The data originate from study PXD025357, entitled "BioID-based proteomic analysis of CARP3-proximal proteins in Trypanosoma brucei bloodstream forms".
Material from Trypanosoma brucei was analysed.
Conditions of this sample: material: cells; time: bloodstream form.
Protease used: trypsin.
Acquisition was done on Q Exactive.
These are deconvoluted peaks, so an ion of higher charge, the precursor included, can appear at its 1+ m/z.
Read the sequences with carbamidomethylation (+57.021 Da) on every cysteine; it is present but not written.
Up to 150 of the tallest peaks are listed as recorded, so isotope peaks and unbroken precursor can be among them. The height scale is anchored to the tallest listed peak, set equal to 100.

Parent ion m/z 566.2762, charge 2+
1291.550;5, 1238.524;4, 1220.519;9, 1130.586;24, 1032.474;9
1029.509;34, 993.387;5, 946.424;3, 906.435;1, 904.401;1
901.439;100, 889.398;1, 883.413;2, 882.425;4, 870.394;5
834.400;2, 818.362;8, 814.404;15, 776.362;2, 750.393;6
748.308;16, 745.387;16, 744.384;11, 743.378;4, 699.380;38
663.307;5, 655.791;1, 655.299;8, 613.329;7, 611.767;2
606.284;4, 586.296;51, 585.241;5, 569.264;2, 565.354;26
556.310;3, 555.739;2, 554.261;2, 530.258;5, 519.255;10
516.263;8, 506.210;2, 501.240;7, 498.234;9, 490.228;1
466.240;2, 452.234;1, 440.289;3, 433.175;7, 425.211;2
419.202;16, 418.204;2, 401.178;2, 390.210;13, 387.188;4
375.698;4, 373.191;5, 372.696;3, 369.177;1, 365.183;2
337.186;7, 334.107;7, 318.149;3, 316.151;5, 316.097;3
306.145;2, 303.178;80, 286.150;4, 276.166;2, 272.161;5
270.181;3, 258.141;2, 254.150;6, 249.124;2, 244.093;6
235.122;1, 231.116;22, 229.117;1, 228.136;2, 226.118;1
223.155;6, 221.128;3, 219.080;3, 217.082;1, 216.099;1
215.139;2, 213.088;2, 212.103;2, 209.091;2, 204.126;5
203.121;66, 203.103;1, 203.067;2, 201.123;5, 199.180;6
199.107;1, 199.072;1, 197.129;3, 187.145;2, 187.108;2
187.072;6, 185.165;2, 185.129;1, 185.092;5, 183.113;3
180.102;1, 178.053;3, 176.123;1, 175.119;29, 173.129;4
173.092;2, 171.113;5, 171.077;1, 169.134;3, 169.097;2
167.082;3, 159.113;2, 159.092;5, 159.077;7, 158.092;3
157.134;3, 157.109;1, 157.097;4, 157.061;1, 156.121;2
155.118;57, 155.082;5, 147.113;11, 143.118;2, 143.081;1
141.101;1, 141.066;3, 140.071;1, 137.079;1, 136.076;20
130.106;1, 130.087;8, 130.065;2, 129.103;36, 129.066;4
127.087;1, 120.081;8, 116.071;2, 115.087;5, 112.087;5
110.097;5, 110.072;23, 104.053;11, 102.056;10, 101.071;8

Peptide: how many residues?
Residue count: 10.

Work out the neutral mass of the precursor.
The expression (m/z − 1.00728) × 2 evaluates to 1130.538 Da.

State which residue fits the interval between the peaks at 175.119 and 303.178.
Difference 128.059, in line with glutamine (Q) (residue mass 128.059).

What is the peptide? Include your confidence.
VMSDIAPDQR
Estimated confidence: 0.99
Other candidates: nothing close

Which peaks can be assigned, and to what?
175.12 y1 | 303.18 y2 | 418.20 y3 | 586.30 y5 | 699.38 y6 | 814.40 y7 | 901.44 y8 | 1032.47 y9 | 231.12 b2 | 318.15 b3 | 433.18 b4 | 157.11 y1-18 | 158.09 y1-17 | 286.15 y2-17 | 401.18 y3-17 | 498.23 y4-17 | 569.26 y5-17 | 203.12 a2 | 141.10 int. AP-28 | 157.13 int. IA-28 | 169.10 int. AP | 185.09 int. PD-28 | 185.13 int. IA | 201.12 int. DI-28 | 203.07 int. SD | 213.09 int. PD | 216.10 int. DQ-28 | 219.08 int. MS | 229.12 int. DI | 244.09 int. DQ | 316.10 int. MSD-18 | 316.15 int. SDI | 334.11 int. MSD | 387.19 int. SDIA | 101.07 imm(Q) | 104.05 imm(M) | 112.09 imm(R-17) | 176.12 y1 isotope | 204.13 a2 isotope

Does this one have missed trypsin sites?
Count: 0.